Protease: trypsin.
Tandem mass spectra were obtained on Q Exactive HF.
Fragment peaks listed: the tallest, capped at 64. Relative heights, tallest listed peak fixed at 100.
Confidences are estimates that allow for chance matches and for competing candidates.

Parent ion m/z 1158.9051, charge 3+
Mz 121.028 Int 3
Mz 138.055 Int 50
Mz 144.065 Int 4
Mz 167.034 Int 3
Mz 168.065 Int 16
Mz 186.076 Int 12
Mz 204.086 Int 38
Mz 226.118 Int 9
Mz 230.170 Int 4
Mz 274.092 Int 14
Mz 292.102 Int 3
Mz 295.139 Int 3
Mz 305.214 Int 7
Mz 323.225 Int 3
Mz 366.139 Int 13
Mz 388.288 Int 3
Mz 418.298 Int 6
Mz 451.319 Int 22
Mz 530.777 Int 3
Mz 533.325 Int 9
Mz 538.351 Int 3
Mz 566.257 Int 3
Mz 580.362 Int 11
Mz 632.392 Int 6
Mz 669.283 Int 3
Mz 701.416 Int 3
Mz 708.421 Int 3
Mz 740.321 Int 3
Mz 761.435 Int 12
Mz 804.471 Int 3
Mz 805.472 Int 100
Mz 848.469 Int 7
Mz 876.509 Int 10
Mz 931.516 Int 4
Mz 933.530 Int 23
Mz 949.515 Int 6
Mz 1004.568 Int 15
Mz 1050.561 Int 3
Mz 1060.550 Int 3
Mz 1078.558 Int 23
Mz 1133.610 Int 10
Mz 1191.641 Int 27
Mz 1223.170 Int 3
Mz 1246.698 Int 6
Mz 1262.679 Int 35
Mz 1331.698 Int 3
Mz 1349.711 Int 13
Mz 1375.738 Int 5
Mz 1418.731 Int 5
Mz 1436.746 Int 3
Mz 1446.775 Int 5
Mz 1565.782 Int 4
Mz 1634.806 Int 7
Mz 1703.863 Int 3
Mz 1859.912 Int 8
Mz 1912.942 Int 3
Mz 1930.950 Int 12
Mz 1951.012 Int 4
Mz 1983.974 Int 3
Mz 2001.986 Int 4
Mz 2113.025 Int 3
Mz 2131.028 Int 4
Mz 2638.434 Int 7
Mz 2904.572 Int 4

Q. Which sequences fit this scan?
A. [TMTpro]-IDVESTELASSES[Phospho]PQAAELEAGAPQEK[TMTpro] 99%

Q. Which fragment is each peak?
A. [(226.118, "int(PQ)"), (305.214, "whole tag"), (418.298, "b1"), (451.319, "y1"), (533.325, "b2"), (580.362, "y2"), (632.392, "b3"), (708.421, "y3"), (761.435, "b4"), (805.472, "y4"), (848.469, "b5"), (876.509, "y5"), (933.530, "y6"), (949.515, "b6"), (1004.568, "y7"), (1050.561, "a7"), (1060.550, "b7-H2O"), (1078.558, "b7"), (1133.610, "y8"), (1191.641, "b8"), (1246.698, "y9"), (1262.679, "b9"), (1331.698, "b10-H2O"), (1349.711, "b10"), (1375.738, "y10"), (1418.731, "b11-H2O"), (1436.746, "b11"), (1446.775, "y11"), (1565.782, "b12"), (1634.806, "b13-H3PO4"), (1859.912, "b15-H3PO4"), (1930.950, "b16-H3PO4"), (2001.986, "b17-H3PO4"), (2131.028, "b18-H3PO4")]